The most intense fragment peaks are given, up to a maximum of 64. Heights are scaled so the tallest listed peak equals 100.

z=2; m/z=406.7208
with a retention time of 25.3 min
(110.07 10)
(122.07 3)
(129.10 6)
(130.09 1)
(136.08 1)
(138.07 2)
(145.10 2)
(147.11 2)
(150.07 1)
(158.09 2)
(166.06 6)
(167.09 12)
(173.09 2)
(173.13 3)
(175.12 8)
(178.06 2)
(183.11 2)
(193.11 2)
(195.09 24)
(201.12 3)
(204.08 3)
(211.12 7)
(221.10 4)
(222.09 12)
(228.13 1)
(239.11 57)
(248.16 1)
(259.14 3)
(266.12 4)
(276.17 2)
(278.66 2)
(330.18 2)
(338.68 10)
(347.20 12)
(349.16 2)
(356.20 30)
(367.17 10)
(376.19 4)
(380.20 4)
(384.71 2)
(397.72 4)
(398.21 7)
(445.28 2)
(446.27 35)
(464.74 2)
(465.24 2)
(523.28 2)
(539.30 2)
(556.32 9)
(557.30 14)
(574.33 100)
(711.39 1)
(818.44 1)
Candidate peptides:
  THQVATR: 99%
Modified residues: none
Formula: C33H57N13O11
Calculated monoisotopic mass: 811.4300 Da
Bonds covered: 6 of 6
Precursor neutral mass: 811.427 Da
Order not shown by the fragments: none
Fragment matches:
immonium H	110.07
int(AT-28)	145.10
y1-17	158.09
int(AT)	173.09
y1	175.12
a2	211.12
b2-18	221.10
int(QV)	228.13
b2	239.11
y2-17	259.14
int(HQ)	266.12
y2	276.17
y5-18^2	278.66
y3-17	330.18
y3	347.20
b3-18	349.16
y6^2	356.20
b3	367.17
parent-18^2	397.72
parent-17^2	398.21
y4	446.27
y5-18	556.32
y5-17	557.30
y5	574.33
y6	711.39

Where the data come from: This one is from Homo sapiens. Spectra were acquired by HCD fragmentation.